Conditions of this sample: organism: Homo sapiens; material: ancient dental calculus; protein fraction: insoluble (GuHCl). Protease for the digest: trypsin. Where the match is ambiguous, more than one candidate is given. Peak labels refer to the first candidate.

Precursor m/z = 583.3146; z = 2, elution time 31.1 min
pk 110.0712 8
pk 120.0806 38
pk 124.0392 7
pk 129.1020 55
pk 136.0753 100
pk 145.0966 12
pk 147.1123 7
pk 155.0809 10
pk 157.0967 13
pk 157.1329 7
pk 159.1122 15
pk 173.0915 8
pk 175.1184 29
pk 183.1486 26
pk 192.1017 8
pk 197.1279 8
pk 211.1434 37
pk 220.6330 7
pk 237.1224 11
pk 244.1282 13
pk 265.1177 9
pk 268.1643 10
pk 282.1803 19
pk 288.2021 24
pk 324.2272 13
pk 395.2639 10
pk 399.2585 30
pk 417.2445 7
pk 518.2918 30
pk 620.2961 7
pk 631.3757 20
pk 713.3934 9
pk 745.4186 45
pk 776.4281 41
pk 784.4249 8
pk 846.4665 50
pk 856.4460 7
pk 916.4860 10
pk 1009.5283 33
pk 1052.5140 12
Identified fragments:
* 175.1184 = y1
* 288.2021 = y2
* 417.2445 = y3
* 518.2918 = y4
* 631.3757 = y5
* 745.4186 = y6
* 846.4665 = y7
* 1009.5283 = y8
* 157.0967 = b2
* 129.1020 = a2
* 237.1224 = int YT-CO
* 265.1177 = int YT
* 136.0753 = Y immonium
Sequence: GVYTNLTEIR
How sure: 0.99
Other contenders: none in contention
Modified residues: none
Calculated monoisotopic mass: 1164.6139 Da
Mass error: +0.7 ppm
Share of listed intensity explained: 52%
Measured neutral mass: 1164.615 Da